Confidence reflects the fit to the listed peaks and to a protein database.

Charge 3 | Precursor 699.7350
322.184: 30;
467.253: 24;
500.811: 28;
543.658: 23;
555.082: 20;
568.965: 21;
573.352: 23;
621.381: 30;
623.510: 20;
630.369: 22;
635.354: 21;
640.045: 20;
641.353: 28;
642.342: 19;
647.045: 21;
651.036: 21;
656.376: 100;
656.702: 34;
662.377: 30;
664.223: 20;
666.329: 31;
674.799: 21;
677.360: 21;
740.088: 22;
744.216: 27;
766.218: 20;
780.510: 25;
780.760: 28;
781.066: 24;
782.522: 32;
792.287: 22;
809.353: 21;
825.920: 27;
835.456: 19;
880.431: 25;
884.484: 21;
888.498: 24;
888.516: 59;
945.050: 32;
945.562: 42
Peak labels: y15^2+ at 888.516, y16^2+ at 945.050, y16^3+ at 630.369, b3 at 322.184, b11^2+ at 662.377
Rank 1: AHLIEKMFQPKNSKSLLL [possible, 60%]
Precursor neutral mass: 2096.183 Da

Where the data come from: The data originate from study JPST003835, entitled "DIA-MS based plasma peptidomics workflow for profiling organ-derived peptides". The specimen is from Mus musculus. The sample: material: liver; extract: endogenous peptide extract. The peptides were analyzed without enzymatic digestion. For these measurements the instrument was timsTOF HT.